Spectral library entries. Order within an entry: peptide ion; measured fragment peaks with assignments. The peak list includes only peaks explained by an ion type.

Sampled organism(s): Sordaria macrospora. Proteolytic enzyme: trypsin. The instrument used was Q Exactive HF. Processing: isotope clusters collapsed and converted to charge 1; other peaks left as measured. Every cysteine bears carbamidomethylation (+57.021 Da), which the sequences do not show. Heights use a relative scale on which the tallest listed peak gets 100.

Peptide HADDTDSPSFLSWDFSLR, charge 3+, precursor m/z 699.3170
157.098 -- 3 int. SP-CO
159.092 -- 12 imm(W)
167.082 -- 8 int. SP-H2O
173.129 -- 4 int. LS-CO
175.119 -- 12 y1+
181.109 -- 3 a2+
185.093 -- 6 int. SP
201.124 -- 7 int. LS
209.105 -- 9 b2+
288.203 -- 5 y2+
306.120 -- 3 b3-H2O+
324.132 -- 3 b3+
375.237 -- 7 y3+
389.147 -- 5 int. SWD
439.158 -- 4 b4+
522.304 -- 45 y4+
540.209 -- 3 b5+
637.225 -- 2 b6-H2O+
637.333 -- 33 y5+
655.232 -- 20 b6+
724.253 -- 22 b7-H2O+
742.265 -- 39 b7+
823.411 -- 39 y6+
892.439 -- 3 y7-H2O+
908.337 -- 49 b9-H2O+
910.447 -- 100 y7+
926.348 -- 18 b9+
1005.509 -- 2 y8-H2O+
1023.531 -- 29 y8+
1055.408 -- 8 b10-H2O+
1073.413 -- 24 b10+
1170.601 -- 6 y9+
1255.515 -- 3 b12-H2O+
Estimated confidence: high, 99%

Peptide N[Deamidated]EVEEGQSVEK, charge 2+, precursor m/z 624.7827
102.056 -- 7 imm(E)
129.103 -- 4 y1-H2O+
130.087 -- 3 y1-NH3+
147.113 -- 7 y1+
186.088 -- 4 int. GQ
201.124 -- 17 int. EV-CO
216.098 -- 2 int. QS
217.082 -- 44 a2+
227.066 -- 3 b2-H2O+
228.051 -- 5 b2-NH3+
229.119 -- 17 int. EV
241.082 -- 2 int. EE-H2O
245.077 -- 100 b2+
258.146 -- 8 y2-H2O+
259.092 -- 3 int. EE
276.156 -- 10 y2+
297.118 -- 3 int. EGQ-H2O
315.130 -- 4 int. EGQ
316.151 -- 4 a3+
326.134 -- 2 b3-H2O+
344.146 -- 10 b3+
358.160 -- 3 int. EVE
375.225 -- 6 y3+
455.178 -- 2 b4-H2O+
462.257 -- 15 y4+
572.310 -- 2 y5-H2O+
590.314 -- 2 y5+
647.338 -- 36 y6+
758.367 -- 9 y7-H2O+
776.380 -- 45 y7+
887.410 -- 15 y8-H2O+
905.423 -- 54 y8+
1004.492 -- 24 y9+
Estimated confidence: high, 98%

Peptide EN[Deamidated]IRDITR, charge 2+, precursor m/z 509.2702
84.045 -- 2 imm(E-H2O)
86.097 -- 28 imm(L/I)
88.040 -- 1 imm(D)
102.056 -- 3 a1+
112.087 -- 3 imm(R-NH3)
175.119 -- 16 y1+
217.082 -- 1 a2+
227.067 -- 2 b2-H2O+
245.077 -- 4 b2+
330.167 -- 2 a3+
358.162 -- 2 b3+
643.354 -- 11 y5-NH3+
660.380 -- 6 y5+
756.441 -- 1 y6-NH3+
773.468 -- 9 y6+
843.425 -- 3 b7+
1017.535 -- 100 precursor+
Estimated confidence: fairly high, 90%